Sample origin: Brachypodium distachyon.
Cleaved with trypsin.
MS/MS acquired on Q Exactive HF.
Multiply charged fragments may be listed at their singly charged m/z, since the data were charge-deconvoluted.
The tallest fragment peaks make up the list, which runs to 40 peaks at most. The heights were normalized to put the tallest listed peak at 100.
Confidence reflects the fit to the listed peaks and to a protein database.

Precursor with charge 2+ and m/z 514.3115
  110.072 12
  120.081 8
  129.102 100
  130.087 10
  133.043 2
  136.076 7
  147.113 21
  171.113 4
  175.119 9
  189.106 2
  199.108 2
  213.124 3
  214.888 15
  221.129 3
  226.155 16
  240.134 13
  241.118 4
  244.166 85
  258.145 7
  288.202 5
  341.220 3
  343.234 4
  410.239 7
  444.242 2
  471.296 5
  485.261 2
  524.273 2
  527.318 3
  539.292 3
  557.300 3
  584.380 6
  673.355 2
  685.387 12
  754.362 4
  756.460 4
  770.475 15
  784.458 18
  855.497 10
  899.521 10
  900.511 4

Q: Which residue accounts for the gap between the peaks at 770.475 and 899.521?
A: Measured gap 129.046 versus residue mass 129.043: a match to glutamate (E).

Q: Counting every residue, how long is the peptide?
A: Peptide length = 10 residues.

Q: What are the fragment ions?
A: y1 147.113 | y2 244.166 | y3 343.234 | y5 471.296 | y6 584.380 | y8 770.475 | y9 899.521 | b2 258.145 | b4 444.242 | b7 685.387 | b8 784.458 | y1-H2O 129.102 | y1-NH3 130.087 | y2-H2O 226.155 | b2-H2O 240.134 | b2-NH3 241.118 | a8 756.460 | int. IG 171.113 | int. VIGA 341.220

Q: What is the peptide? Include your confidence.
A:
#1 KESVIGAVPK | near certain

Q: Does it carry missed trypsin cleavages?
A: Number missed: 1, directly after K1.

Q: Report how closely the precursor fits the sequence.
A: Expected m/z 514.3109; deviation +1.1 ppm.